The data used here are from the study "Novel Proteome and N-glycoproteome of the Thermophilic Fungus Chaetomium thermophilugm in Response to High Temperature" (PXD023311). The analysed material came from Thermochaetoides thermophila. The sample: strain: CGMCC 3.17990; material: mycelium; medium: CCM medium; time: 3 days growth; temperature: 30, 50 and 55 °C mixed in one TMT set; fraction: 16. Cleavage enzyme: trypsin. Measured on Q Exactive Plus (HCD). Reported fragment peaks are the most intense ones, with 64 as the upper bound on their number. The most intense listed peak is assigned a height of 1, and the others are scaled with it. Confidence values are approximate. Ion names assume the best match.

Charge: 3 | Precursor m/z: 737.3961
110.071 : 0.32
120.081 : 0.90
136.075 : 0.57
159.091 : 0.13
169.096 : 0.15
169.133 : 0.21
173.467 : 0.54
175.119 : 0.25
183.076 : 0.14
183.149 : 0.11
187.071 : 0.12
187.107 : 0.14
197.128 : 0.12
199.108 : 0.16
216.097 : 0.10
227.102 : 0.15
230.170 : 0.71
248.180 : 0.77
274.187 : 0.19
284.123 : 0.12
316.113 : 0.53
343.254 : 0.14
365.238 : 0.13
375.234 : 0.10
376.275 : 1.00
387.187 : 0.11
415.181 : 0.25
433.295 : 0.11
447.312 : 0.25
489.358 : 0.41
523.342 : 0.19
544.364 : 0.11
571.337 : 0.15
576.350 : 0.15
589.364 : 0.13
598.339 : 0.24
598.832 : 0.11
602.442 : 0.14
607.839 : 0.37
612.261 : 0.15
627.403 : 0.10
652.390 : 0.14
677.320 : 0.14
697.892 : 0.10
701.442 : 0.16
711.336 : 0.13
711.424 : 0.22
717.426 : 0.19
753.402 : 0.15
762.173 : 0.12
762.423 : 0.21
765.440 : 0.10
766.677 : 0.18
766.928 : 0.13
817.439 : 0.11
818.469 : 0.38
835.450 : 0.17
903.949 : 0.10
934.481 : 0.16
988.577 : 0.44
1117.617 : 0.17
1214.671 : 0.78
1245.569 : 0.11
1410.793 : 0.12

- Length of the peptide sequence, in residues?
  A total of 21 residues.

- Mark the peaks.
  175.119 y1, 375.234 y3, 589.364 y5, 717.426 y6, 818.469 y7, 988.577 y9, 1117.617 y10, 1214.671 y11, 607.839 y11^2+, 1410.793 y13, 316.113 b3, 415.181 b4, 598.832 y11-18^2+, 183.076 b2-18, 612.261 b6-18, 387.187 a4, 284.123 internal-PEG

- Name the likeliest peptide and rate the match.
  - [Acetyl]-SADVQSVAPVPEGLTQTLSIR [0.90]

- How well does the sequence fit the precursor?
  Calc. m/z 737.3936, error +3.4 ppm.

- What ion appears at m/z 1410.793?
  Peak at m/z 1410.793, assigned y13: the last 13 residues (PVPEGLTQTLSIR), charge 1+.

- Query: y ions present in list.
  y1, y3, y5, y6, y7, y9, y10, y11 and y13.